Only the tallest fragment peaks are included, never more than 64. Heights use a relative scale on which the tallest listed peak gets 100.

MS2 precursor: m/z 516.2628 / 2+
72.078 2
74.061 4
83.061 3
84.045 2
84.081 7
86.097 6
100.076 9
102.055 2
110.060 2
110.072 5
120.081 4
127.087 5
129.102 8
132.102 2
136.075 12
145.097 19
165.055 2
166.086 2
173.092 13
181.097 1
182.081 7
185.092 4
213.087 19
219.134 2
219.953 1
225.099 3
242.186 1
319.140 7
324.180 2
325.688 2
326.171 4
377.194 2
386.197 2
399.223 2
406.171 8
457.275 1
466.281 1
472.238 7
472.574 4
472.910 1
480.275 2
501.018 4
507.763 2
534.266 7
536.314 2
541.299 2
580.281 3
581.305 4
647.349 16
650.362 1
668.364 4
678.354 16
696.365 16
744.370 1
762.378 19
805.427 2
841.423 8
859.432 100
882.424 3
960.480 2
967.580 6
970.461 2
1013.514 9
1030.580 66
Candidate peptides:
- ATPDIKSHY (99%)
Modifications: none; Calculated mass: 1030.5084 Da; Explained intensity: 64%; Cleavages seen: 8 of 8
Ion assignments: 859.432 (y7); 762.378 (y6); 145.097 (a2); 213.087 (int PD); 647.349 (y5); 696.365 (b7-NH3); 678.354 (int PDIKSH); 173.092 (b2); 136.075 (imm Y); 841.423 (y7-H2O); 406.171 (y3); 319.140 (y2); 534.266 (y4); 84.081 (imm K-NH3); 182.081 (y1); 86.097 (imm L/I); 110.072 (imm H); 185.092 (int PD-CO); 74.061 (imm T); 326.171 (int PDI); 225.099 (int SH); 960.480 (y8); 324.180 (y5^2+); 541.299 (int PDIKS); 744.370 (y6-H2O); 242.186 (int IK); 466.281 (int IKSH)

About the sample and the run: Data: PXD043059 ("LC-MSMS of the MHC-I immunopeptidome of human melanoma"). The biological material was derived from Homo sapiens. The sample: extract: MHC class I immunoprecipitated peptides. A protease was not used on the sample before the peptides were measured. The experiment used orbitrap as its mass spectrometer.